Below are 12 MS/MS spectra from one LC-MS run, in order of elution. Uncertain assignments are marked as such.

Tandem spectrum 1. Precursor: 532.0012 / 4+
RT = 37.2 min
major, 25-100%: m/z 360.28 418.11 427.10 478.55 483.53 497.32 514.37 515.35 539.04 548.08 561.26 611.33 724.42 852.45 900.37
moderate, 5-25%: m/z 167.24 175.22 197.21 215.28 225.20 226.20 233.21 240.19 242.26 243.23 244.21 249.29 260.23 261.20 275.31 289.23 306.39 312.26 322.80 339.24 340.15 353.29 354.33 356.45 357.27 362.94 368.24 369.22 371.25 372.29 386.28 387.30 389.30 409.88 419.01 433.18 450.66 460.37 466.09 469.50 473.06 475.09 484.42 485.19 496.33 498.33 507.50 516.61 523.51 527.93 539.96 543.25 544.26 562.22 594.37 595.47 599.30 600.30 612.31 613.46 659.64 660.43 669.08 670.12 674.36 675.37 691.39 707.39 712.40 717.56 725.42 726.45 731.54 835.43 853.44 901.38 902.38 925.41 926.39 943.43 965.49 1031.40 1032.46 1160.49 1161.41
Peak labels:
175.22 y1
249.29 y4++
260.23 b2
289.23 y2
306.39 y5++
360.28 y3
362.94 y6++
371.25 b3-H2O
386.28 b7++
389.30 b3
450.66 b8++
483.53 y8++
497.32 y4
498.33 y4 isotope
543.25 b5-H2O
548.08 y9++
561.26 b5
562.22 b5 isotope
594.37 y5-NH3
611.33 y5
612.31 y5 isotope
613.46 y10++
674.36 b6
675.37 b6 isotope
707.39 y6-NH3
724.42 y6
725.42 y6 isotope
835.43 y7-NH3
852.45 y7
853.44 y7 isotope
900.37 b8
901.38 b8 isotope
965.49 y8
1031.40 b9
1032.46 b9 isotope
1160.49 b10
1161.41 b10 isotope
Ranked matches:
1) KMEGDLN(-nh3)EMEIQLNHANR: 75%

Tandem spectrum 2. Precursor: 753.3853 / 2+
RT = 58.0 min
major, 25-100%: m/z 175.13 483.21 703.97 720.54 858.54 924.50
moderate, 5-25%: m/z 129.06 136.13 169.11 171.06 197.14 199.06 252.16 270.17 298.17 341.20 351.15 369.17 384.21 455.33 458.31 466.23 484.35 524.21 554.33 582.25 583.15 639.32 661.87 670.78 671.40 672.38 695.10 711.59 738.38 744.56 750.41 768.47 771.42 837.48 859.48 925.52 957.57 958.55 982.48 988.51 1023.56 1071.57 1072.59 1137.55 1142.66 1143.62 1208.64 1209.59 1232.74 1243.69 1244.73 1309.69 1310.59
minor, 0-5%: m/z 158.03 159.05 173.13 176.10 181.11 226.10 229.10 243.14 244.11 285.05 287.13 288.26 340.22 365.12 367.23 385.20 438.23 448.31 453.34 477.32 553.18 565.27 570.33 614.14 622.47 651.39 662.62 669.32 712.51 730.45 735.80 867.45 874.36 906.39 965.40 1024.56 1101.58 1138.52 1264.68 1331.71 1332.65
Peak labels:
158.03 y1-NH3
169.11 a2
175.13 y1
197.14 b2
270.17 a3
298.17 b3
341.20 a4
351.15 b4-H2O
369.17 b4
455.33 a5
466.23 b5-NH3
483.21 b5
484.35 b5 isotope
524.21 y4
554.33 a6
565.27 b6-NH3
582.25 b6
583.15 b6 isotope
639.32 y5
651.39 b7-H2O
669.32 b7
695.10 y13-H2O++
703.97 y13++
738.38 y6
744.56 prec-H2O++
750.41 b8-H2O
768.47 b8
837.48 y7
867.45 b9
906.39 y8-H2O
924.50 y8
925.52 y8 isotope
982.48 b10
1023.56 y9
1024.56 y9 isotope
1137.55 y10
1138.52 y10 isotope
1208.64 y11
1209.59 y11 isotope
1309.69 y12
1310.59 y12 isotope
1331.71 b13
1332.65 b13 isotope
Ranked matches:
1) VPTANVSVVDLTC[+31.9898]R: 40%

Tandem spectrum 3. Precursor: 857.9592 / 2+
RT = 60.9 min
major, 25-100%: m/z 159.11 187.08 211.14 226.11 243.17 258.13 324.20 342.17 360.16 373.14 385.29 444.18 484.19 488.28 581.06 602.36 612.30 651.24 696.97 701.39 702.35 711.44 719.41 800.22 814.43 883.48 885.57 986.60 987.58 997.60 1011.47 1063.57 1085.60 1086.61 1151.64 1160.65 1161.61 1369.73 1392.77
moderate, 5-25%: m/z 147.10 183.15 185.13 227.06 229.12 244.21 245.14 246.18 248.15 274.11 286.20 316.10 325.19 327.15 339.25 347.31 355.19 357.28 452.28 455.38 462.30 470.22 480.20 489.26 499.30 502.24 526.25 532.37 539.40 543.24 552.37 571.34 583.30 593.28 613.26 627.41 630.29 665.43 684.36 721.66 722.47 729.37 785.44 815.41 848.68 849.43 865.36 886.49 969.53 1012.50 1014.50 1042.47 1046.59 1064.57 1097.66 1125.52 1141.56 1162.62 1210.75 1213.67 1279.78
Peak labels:
159.11 a2
187.08 b2
258.13 b3
342.17 y3-H2O
355.19 b4-H2O
360.16 y3
373.14 b4
470.22 y4-H2O
484.19 b5-H2O
488.28 y4
489.26 y4 isotope
502.24 b5
602.36 y5
612.30 b6-H2O
630.29 b6
684.36 y6-NH3
701.39 y6
702.35 y6 isotope
729.37 b7
814.43 y7
815.41 y7 isotope
883.48 b9-H2O
885.57 y8
886.49 y8 isotope
969.53 y9-NH3
986.60 y9
987.58 y9 isotope
1014.50 b10
1085.60 y10
1086.61 y10 isotope
1213.67 y11
Ranked matches:
1) SVADEQVTAIVNKPLM: 99%
Share of listed intensity explained: 41%; Specificity: one end was not made by the enzyme; Stretches of unproven order: S1-V2, P14-M16

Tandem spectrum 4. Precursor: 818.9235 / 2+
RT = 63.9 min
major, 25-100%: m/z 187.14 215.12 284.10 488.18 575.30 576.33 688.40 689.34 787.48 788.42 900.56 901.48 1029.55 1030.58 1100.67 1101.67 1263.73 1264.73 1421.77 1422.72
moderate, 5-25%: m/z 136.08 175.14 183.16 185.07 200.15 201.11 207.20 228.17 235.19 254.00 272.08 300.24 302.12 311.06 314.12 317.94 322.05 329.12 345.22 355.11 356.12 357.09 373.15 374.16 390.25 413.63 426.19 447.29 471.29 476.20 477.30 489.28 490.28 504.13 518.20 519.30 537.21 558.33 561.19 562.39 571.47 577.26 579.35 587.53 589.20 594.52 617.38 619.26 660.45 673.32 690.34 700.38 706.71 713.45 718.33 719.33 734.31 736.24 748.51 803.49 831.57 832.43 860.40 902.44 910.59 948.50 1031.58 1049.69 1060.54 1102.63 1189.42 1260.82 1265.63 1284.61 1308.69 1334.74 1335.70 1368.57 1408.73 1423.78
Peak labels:
136.08 Y immonium
175.14 y1
187.14 a2
215.12 b2
284.10 b3-H2O
302.12 b3
345.22 a4
373.15 b4
471.29 y4-NH3
488.18 y4
489.28 y4 isotope
518.20 b5-H2O
558.33 y5-NH3
575.30 y5
576.33 y5 isotope
579.35 a6
688.40 y6
689.34 y6 isotope
718.33 b7-H2O
719.33 b7-H2O isotope
736.24 b7
787.48 y7
788.42 y7 isotope
831.57 b8-H2O
900.56 y8
901.48 y8 isotope
948.50 b9
1029.55 y9
1100.67 y10
1101.67 y10 isotope
1263.73 y11
1334.74 y12
1421.77 y13
Ranked matches:
1) TLSAYAELVISPSER at M+1: 40%

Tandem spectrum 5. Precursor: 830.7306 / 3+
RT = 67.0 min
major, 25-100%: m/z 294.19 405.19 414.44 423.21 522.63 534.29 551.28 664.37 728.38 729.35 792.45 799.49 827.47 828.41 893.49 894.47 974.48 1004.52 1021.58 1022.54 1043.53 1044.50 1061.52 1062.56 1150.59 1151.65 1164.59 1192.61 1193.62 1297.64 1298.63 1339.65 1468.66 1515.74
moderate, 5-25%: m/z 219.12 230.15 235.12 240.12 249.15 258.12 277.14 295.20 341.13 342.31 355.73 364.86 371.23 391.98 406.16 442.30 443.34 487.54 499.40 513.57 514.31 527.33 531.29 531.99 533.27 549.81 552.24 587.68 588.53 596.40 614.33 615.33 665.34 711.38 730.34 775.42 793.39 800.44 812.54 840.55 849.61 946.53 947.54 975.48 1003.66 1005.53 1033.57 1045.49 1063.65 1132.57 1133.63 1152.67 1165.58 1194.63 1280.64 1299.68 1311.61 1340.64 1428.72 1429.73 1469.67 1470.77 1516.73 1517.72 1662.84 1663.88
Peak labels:
277.14 y2-NH3
294.19 y2
364.86 b8++
414.44 b9++
423.21 y3
527.33 b6
531.29 b11++
533.27 y4-H2O
534.29 y4-NH3
551.28 y4
552.24 y4 isotope
614.33 b7
615.33 b7 isotope
664.37 y5
665.34 y5 isotope
711.38 b8-NH3
728.38 b8
729.35 b8 isotope
775.42 y6-NH3
792.45 y6
793.39 y6 isotope
827.47 b9
828.41 b9 isotope
840.55 b16-H2O++
849.61 b16++
893.49 y7
894.47 y7 isotope
946.53 a10
974.48 b10
975.48 b10 isotope
1004.52 y8-NH3
1005.53 y8-NH3 isotope
1021.58 y8
1022.54 y8 isotope
1043.53 b11-H2O
1044.50 b11-H2O isotope
1061.52 b11
1062.56 b11 isotope
1132.57 y9-H2O
1150.59 y9
1151.65 y9 isotope
1192.61 b12
1193.62 b12 isotope
1280.64 y10-NH3
1297.64 y10
1298.63 y10 isotope
1339.65 b13
1340.64 b13 isotope
1428.72 y11
1429.73 y11 isotope
1468.66 b14
1469.67 b14 isotope
1515.74 y12
1516.73 y12 isotope
1662.84 y13
1663.88 y13 isotope
Ranked matches:
1) RAGGANSNVFSMFEQTQIQEFK at M+1: 60%
2) RAGGANSN(deam)VFSMFEQTQIQEFK: 10%
3) RAGGANSNVFSMFEQ(deam)TQIQEFK: 5%

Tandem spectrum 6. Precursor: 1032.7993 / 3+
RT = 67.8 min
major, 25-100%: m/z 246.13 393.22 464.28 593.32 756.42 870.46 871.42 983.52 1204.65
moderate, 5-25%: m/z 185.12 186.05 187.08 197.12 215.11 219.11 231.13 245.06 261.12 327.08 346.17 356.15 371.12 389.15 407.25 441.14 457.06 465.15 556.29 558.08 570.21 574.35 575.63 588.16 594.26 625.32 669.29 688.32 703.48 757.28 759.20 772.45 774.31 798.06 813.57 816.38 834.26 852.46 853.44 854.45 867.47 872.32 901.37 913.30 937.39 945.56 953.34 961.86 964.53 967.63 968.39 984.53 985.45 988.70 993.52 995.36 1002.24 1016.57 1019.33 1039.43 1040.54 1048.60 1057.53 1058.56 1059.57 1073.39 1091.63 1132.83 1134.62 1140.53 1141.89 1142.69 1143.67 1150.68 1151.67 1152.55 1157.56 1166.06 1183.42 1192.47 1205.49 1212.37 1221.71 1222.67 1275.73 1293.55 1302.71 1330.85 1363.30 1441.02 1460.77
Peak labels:
197.12 b2-H2O or y3++
215.11 b2
246.13 y2
393.22 y3
441.14 b4-H2O
464.28 y4
465.15 y4 isotope
570.21 b5-H2O
588.16 b5
593.32 y5
594.26 y5 isotope
669.29 b6-H2O
756.42 y6
757.28 y6 isotope
816.38 b7
852.46 y7-H2O
870.46 y7
871.42 y7 isotope
953.34 b17++
983.52 y8
984.53 y8 isotope
1048.60 b19-H2O++
1057.53 b9 or b19++
1134.62 y9
1204.65 b10
1460.77 b13
Ranked matches:
1) LTEDEVEKLM[+15.9949]AGQEDSNGC[+47.9847]INYEAFVK: 35%

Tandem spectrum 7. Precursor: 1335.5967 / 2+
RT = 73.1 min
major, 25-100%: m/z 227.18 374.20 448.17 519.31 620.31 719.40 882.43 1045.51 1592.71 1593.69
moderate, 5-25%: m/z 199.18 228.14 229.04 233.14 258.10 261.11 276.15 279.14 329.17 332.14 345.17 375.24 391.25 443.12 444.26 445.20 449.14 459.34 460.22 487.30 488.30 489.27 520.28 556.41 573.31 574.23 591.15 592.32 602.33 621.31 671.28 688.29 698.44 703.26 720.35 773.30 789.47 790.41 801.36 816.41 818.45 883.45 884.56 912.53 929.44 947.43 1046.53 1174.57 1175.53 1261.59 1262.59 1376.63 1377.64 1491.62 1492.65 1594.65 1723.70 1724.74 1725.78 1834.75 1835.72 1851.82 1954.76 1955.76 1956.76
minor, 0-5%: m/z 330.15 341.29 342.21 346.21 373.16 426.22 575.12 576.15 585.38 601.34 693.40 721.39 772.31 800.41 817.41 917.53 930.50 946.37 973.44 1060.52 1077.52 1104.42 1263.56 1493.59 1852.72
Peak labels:
199.18 a2
227.18 b2
258.10 y2-H2O
276.15 y2
373.16 y3-H2O
374.20 b3
375.24 b3 isotope
391.25 y3
448.17 y4
449.14 y4 isotope
459.34 a4
487.30 b4
519.31 y5
520.28 y5 isotope
573.31 a5
601.34 b5
602.33 y6-H2O
620.31 y6
621.31 y6 isotope
698.44 b6-NH3
719.40 y7
720.35 y7 isotope
800.41 b7-H2O
801.36 b7-NH3
818.45 b7
882.43 y8
883.45 y8 isotope
929.44 b8-NH3
930.50 b8-NH3 isotope
946.37 b8
1045.51 y9
1046.53 y9 isotope
1060.52 b9-NH3
1077.52 b9
1174.57 y10
1175.53 y10 isotope
1261.59 y11
1262.59 y11 isotope
1376.63 y12
1377.64 y12 isotope
1491.62 y13
1492.65 y13 isotope
1592.71 y14
1593.69 y14 isotope
1723.70 y15
1724.74 y15 isotope
1834.75 y16-NH3
1835.72 y16-NH3 isotope
1851.82 y16
1852.72 y16 isotope
1954.76 y17
1955.76 y17 isotope
Ranked matches:
1) ILFINNCQMTDDSEYYVTAGDEK at M+1: 90%

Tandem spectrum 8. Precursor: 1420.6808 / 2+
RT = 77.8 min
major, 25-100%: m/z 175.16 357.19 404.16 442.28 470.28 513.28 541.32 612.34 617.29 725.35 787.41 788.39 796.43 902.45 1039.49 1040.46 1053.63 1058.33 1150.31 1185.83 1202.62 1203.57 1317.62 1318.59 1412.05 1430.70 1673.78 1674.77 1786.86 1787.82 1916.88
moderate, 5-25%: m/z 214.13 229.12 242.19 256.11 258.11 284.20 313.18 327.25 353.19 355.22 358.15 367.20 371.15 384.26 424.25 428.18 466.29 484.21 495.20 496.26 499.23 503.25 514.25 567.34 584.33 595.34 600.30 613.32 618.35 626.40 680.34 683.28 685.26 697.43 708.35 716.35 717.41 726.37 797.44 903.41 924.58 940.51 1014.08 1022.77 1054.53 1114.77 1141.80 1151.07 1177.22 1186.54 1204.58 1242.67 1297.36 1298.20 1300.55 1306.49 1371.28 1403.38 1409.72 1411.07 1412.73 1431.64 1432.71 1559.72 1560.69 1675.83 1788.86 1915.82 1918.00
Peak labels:
175.16 y1
229.12 b2
357.19 b3
358.15 b3 isotope
404.16 y3
442.28 a4
470.28 b4
503.25 y4
513.28 a5
541.32 b5
584.33 a6
595.34 b6-NH3
600.30 y5-NH3
612.34 b6
613.32 b6 isotope
617.29 y5
618.35 y5 isotope
697.43 a7
708.35 b7-NH3
716.35 y6
717.41 y6 isotope
725.35 b7
726.37 b7 isotope
787.41 y7
788.39 y7 isotope
796.43 b8
797.44 b8 isotope
902.45 y8
903.41 y8 isotope
924.58 b9
1039.49 y9
1040.46 y9 isotope
1053.63 b10
1054.53 b10 isotope
1058.33 y18++
1202.62 y10
1203.57 y10 isotope
1242.67 y22++
1300.55 y11-NH3
1317.62 y11
1318.59 y11 isotope
1371.28 y24++
1412.05 prec-H2O++
1430.70 y12
1431.64 y12 isotope
1559.72 y13
1560.69 y13 isotope
1674.77 y14
1675.83 y14 isotope
1787.82 y15
1788.86 y15 isotope
1916.88 y16
1918.00 y16 isotope
Ranked matches:
1) VEQIAAIAQELN(deam)ELDYHDAVNVNDR: 55%
2) VEQIAAIAQ(deam)ELNELDYHDAVNVNDR: 10%
3) VEQIAAIAQELNELDYHDAVN(deam)VNDR: 5%

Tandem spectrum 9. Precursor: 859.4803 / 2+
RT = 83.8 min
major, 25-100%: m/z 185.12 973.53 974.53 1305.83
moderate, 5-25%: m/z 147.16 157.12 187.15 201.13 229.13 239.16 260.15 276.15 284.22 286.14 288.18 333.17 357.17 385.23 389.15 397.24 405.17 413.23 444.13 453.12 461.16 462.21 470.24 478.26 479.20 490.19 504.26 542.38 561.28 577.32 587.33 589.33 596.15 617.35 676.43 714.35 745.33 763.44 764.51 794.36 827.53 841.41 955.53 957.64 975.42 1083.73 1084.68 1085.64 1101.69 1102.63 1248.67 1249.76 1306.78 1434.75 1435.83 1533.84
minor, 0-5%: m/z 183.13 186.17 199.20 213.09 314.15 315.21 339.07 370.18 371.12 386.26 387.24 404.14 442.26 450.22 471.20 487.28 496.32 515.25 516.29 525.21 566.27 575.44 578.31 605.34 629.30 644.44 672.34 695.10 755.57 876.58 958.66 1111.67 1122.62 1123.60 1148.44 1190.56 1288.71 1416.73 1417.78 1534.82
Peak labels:
147.16 y1
157.12 a2
185.12 b2
260.15 y2
284.22 b3
385.23 a4
413.23 b4
442.26 a5
470.24 b5
478.26 y3
487.28 y8++
577.32 y4
578.31 y4 isotope
589.33 a6
617.35 b6
676.43 y5
763.44 y6
764.51 y6 isotope
876.58 y7
973.53 y8
974.53 y8 isotope
1084.68 y9-NH3
1085.64 y9-NH3 isotope
1101.69 y9
1102.63 y9 isotope
1248.67 y10
1249.76 y10 isotope
1288.71 y11-NH3
1305.83 y11
1306.78 y11 isotope
1416.73 y12-H2O
1434.75 y12
1435.83 y12 isotope
1533.84 y13
1534.82 y13 isotope
Ranked matches:
1) AIVEGFQPISVVW(diox)LK: 90%
Share of listed intensity explained: 58%; Stretches of unproven order: A1-I2

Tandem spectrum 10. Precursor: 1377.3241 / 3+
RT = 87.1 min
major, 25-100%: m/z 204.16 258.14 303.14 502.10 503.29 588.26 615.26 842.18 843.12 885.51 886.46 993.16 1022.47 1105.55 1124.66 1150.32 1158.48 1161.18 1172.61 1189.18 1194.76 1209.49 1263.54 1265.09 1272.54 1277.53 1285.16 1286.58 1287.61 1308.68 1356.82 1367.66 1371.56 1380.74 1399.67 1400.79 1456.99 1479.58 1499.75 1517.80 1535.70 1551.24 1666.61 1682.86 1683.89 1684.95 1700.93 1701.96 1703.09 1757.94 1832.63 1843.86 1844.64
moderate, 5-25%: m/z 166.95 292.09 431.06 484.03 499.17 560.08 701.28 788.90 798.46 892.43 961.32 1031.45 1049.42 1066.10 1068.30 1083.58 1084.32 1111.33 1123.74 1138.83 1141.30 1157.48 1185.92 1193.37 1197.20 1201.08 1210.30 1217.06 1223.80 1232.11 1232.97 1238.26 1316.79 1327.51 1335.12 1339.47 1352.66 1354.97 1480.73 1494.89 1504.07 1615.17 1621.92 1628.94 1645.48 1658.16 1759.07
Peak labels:
204.16 y2
303.14 y3
484.03 b5-H2O
502.10 b5
615.26 b6
842.18 y15++
843.12 y22+++
885.51 y8
886.46 y8 isotope
1022.47 y9
1031.45 a10
1066.10 b21++
1272.54 b25++
1286.58 y11
1287.61 y11 isotope
1399.67 y12
1494.89 b29-H2O++
1504.07 b29++
1535.70 y29++
1682.86 y15
1757.94 y33++
Ranked matches:
1) AEDEGIICVEGMAGGAVHIDYNCVPSVIYTHPEVAWVGK at M+1: 90%

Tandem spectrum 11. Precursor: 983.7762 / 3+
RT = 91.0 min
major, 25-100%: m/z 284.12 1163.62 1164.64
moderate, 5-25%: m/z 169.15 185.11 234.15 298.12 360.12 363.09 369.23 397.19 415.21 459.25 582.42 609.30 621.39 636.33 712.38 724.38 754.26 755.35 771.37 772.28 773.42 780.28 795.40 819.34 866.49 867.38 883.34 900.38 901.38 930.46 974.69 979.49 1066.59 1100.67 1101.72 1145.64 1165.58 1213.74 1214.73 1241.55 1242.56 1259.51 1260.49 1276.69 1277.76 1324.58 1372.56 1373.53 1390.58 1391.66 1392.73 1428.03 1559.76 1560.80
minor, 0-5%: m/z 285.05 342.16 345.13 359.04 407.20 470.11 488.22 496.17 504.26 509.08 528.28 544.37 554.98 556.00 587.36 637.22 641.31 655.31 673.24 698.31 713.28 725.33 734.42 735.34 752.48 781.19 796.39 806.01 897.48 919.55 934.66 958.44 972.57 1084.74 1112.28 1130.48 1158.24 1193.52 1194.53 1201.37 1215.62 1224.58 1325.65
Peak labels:
234.15 y2
342.16 b3-H2O
360.12 b3
544.37 b5
582.42 y11++
609.30 y5
655.31 b6-H2O
673.24 b6
724.38 y6
772.28 b7
773.42 b7 isotope
780.28 b14++ or y15++
795.40 y7
796.39 y7 isotope
866.49 y8
867.38 y8 isotope
883.34 b8-H2O
979.49 y9
1066.59 y10
1130.48 b10
1145.64 y11-H2O
1163.62 y11
1164.64 y11 isotope
1241.55 b11-H2O
1259.51 b11
1260.49 b11 isotope
1276.69 y12
1277.76 y12 isotope
1372.56 b12-H2O
1390.58 b12
1391.66 y13
1392.73 y13 isotope
1559.76 y15
1560.80 y15 isotope
Ranked matches:
1) SHC[+31.9898]IAEVENDEMPADLPSLAADFVESK: 40%

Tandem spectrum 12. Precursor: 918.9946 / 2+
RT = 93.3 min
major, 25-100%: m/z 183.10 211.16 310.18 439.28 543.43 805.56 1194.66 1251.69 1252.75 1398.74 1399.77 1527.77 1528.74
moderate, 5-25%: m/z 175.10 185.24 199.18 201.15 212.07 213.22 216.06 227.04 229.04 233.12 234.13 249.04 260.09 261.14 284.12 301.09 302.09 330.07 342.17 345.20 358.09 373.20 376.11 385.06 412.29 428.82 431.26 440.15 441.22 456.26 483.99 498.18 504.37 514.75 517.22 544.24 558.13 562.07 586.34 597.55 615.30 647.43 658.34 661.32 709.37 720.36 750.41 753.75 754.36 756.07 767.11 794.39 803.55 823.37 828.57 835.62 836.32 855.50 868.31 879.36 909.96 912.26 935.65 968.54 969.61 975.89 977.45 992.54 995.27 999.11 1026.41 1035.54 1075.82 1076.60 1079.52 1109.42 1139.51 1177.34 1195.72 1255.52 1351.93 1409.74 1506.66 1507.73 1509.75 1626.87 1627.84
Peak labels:
183.10 a2
211.16 b2
260.09 y2
310.18 b3
373.20 y3
439.28 b4
440.15 b4 isotope
543.43 y5
544.24 y5 isotope
586.34 b5
615.30 a6
658.34 y6
805.56 y7
909.96 prec-H2O++
968.54 y8
969.61 y8 isotope
1194.66 y10
1195.72 y10 isotope
1251.69 y11
1252.75 y11 isotope
1398.74 y12
1399.77 y12 isotope
1509.75 y13-H2O
1527.77 y13
1528.74 y13 isotope
1626.87 y14
1627.84 y14 isotope
Ranked matches:
1) PIVEFGPEYFDGLIIK: 99%
Share of listed intensity explained: 51%; Specificity: one end was not made by the enzyme; Stretches of unproven order: P1-I2, P7-E8, G12-L13, I15-K16

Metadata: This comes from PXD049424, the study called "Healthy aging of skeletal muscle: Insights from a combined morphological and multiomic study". Organism of origin: Homo sapiens. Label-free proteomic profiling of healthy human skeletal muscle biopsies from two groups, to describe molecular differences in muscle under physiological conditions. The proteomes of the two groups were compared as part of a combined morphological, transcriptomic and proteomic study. Sample details: material: skeletal muscle biopsy; clinical group: healthy (no neuromuscular disorder); extract: whole tissue protein lysate, tryptic digest. Peptides were produced with trypsin as the protease. Spectra were acquired by HCD fragmentation; the instrument was Orbitrap Fusion Lumos. Low-resolution MS/MS; allow 0.5 m/z on fragment masses.